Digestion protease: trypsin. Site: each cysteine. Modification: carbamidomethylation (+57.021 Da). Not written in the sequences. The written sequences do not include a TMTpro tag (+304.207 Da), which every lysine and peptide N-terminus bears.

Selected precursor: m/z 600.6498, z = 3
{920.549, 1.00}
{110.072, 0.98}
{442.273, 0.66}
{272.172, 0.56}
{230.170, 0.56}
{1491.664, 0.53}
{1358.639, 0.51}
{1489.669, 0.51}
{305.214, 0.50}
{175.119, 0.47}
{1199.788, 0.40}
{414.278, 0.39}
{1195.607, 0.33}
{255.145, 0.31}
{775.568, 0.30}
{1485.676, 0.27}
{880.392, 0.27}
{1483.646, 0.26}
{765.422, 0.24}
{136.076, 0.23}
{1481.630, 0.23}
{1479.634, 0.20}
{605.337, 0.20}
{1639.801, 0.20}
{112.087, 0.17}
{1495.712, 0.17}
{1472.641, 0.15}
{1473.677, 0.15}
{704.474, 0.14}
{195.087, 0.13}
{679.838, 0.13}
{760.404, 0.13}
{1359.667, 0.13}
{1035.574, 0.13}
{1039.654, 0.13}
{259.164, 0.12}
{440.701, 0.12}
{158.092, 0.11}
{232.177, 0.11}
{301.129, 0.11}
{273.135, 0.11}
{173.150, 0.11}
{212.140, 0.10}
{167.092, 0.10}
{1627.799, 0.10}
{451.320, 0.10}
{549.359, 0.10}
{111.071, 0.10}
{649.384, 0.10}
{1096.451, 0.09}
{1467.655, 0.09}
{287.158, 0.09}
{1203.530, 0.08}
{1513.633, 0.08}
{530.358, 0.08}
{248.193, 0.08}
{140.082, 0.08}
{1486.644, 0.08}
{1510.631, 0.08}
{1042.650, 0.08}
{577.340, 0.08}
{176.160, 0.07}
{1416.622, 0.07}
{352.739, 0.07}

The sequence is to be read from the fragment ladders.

With m/z 600.6498 and charge 3+, the precursor has a neutral mass of 1798.928 Da.

y series read C-terminus first; origin at water plus a proton (19.018):
y1 175.119: +156.101 = R
y2 272.172: +97.053 = P
y3 704.474: +432.302 = K(+304.21)
y5 920.549: +216.075 = possibly D + T, or E + S (order not shown)
y6 1035.574: +115.025 = D
y7 1195.607: +160.033 = C(+57.02)
Gap between the last y ion and the whole peptide (MH+): 604.33 = possibly H + Y, or N + W, after taking off the terminal +304.21 (order not shown)

The b ions, taken from the N-terminus, build up from a proton (1.007):
b1 442.273: +441.266 = H with the terminal +304.21
b2 605.337: +163.064 = Y
b4 880.392: +275.055 = possibly C(+57.02) + D (order not shown)

From these steps alone: HYCD<gap 216.075>KPR.

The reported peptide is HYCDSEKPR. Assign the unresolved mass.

The gap of 216.075 is SE, calculated 216.075.
Total: 1798.928 Da calculated, 1798.928 Da from the precursor.

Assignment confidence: firm, 99%
Annotation: 110.072 = H immonium; 112.087 = R-NH3 immonium; 136.076 = Y immonium; 158.092 = y1-NH3; 175.119 = y1; 255.145 = y2-NH3; 272.172 = y2; 305.214 = intact tag; 352.739 = y3++; 414.278 = a1; 440.701 = b4++; 442.273 = b1; 530.358 = int(KP); 577.340 = a2; 605.337 = b2; 649.384 = int(SEK); 679.838 = y8++; 704.474 = y3; 880.392 = b4; 920.549 = y5; 1035.574 = y6; 1195.607 = y7